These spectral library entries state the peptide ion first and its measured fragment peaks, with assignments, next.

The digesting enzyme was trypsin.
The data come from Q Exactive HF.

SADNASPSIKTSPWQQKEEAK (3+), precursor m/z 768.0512
120.08[11]
129.10[100] = y1-H2O
130.09[12] = y1-NH3
131.08[51] = a2
136.08[28]
138.06[9]
147.11[11] = y1
152.06[9]
159.08[38] = b2
167.08[12]
173.13[15]
175.12[19]
176.85[9]
185.09[23]
186.09[20]
199.11[10]
202.08[11]
218.15[15] = y2
230.08[16]
240.13[11]
249.43[9]
254.11[8]
274.10[24] = b3
280.17[10]
283.14[12]
301.11[17] = int(ADN)
302.80[26]
343.12[12]
344.44[8]
371.12[13] = b4-NH3
412.20[10] = int(PWQ)
414.16[13]
459.18[20] = b5
476.23[11] = y4
578.34[11]
714.38[10] = y6-H2O
724.33[13]
732.38[11] = y6
860.43[11]
1143.57[25] = y9
1230.58[12]
1331.65[13] = y11
1731.11[10]
2261.95[12]
Confidence in the match: high

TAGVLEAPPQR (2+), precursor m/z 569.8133
120.08[17]
127.09[9]
129.07[7] = int(AG)
129.10[100]
136.08[24]
145.10[37] = a2
147.11[7]
155.08[8] = b2-H2O
155.12[8]
156.08[7]
159.08[9]
167.08[7]
173.09[33] = b2
173.13[10]
175.12[32] = y1
183.11[9]
185.09[8]
187.07[6]
200.14[7]
201.08[6] = int(EA)
212.10[10] = b3-H2O
213.09[9]
217.08[8]
226.12[11] = int(PQ)
228.13[6] = int(AGV)
230.11[41] = b3
239.11[9]
240.13[8]
243.14[9]
301.19[14]
327.99[7]
480.26[17] = y4-NH3
497.28[34] = y4
597.16[7]
697.36[20] = y6
720.82[7]
772.37[6]
810.45[31] = y7
966.53[11] = y9
Confidence in the match: high

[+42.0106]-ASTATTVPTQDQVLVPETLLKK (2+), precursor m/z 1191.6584
126.05[3]
129.10[9] = y1-H2O
138.05[5]
143.08[2]
147.11[2] = y1
171.08[2]
171.11[3] = int(PT-CO)
173.09[3] = a2
185.09[8]
186.08[2]
199.11[4] = int(PT)
201.09[3] = b2
204.09[3]
215.14[2] = int(TL)
227.10[5] = int(PE)
238.12[6]
240.10[2]
242.11[2]
242.19[3] = int(LK)
244.09[3] = int(QD)
256.13[7]
258.11[3]
266.11[14]
274.14[4] = a3
275.21[7] = y2
284.12[47] = b3-H2O
284.16[3]
302.13[21] = b3
309.16[6] = int(PTQ-H2O)
310.14[4] = int(PET-H2O)
327.17[8] = int(PTQ)
328.15[9] = int(PET)
329.15[3]
337.15[3]
339.17[2]
343.16[7] = int(DQV)
355.16[89] = b4-H2O
373.17[62] = b4
388.29[6] = y3
413.24[3]
423.22[4]
426.20[5]
438.20[4]
441.23[12] = int(PETL)
442.19[16] = int(PTQD)
444.21[2]
456.20[20] = b5-H2O
457.21[5]
459.22[5]
471.22[2] = int(QDQV)
474.22[15] = b5
501.38[2] = y4
503.22[3]
513.23[8]
521.24[5]
526.32[7]
536.31[3]
539.25[100]
552.24[4]
553.23[2]
554.32[13] = int(PETLL)
556.31[2]
557.26[36] = b6-H2O
570.25[13] = int(PTQDQ)
584.30[2]
602.42[8] = y5
638.32[3]
641.32[4]
651.30[3]
652.30[5]
653.39[2]
656.32[15] = b7-H2O
669.32[21] = int(PTQDQV)
682.41[9] = int(PETLLK)
683.40[3] = y12-NH3^2
700.42[4]
747.37[2]
754.40[4]
764.39[5]
765.38[6]
768.38[2]
782.40[18]
784.42[2]
810.51[5] = y7-H2O
828.52[91] = y7
853.47[3]
855.00[2] = y15^2
863.46[4]
864.45[5]
881.47[17]
927.58[12] = y8
1040.67[13] = y9
1139.74[4] = y10
1267.79[4] = y11
1382.81[3] = y12
1611.91[2] = y14
1690.98[3] = y15-H2O
1691.96[3] = y15-NH3
1708.98[30] = y15
1808.06[3] = y16
Confidence in the match: high